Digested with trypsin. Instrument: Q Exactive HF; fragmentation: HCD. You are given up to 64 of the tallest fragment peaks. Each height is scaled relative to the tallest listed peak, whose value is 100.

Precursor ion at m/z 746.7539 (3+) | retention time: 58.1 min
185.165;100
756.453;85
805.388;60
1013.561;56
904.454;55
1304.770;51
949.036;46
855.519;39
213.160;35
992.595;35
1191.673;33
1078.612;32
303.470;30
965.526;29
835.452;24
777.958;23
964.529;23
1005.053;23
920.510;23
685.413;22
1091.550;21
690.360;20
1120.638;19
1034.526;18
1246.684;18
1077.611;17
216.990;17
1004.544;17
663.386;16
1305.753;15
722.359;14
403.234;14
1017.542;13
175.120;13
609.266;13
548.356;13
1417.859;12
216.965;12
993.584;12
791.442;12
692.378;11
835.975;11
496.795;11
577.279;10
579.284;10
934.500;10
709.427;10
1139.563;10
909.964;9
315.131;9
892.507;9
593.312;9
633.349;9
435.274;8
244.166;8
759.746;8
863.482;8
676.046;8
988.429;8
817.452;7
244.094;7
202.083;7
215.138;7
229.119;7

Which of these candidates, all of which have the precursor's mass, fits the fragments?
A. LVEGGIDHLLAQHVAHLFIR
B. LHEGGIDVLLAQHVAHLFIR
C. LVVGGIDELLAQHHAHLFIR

A

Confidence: 0.99
Fragment matches: y1+ = 175.120 | a2+ = 185.165 | b2+ = 213.160 | internal VE = 229.119 | internal EGG = 244.094 | y3+ = 435.274 | y8++ = 496.795 | y4+ = 548.356 | y5+ = 685.413 | b13++ = 692.378 | y12++ = 709.427 | y6+ = 756.453 | y13++ = 777.958 | y7+ = 855.519 | y16++ = 920.510 | b9+ = 934.500 | y17++ = 949.036 | y8+ = 992.595 | y18-H2O++ = 1004.544 | y18-NH3++ = 1005.053 | y18++ = 1013.561 | y9+ = 1120.638 | y10+ = 1191.673 | b12+ = 1246.684 | y11+ = 1304.770 | y12+ = 1417.859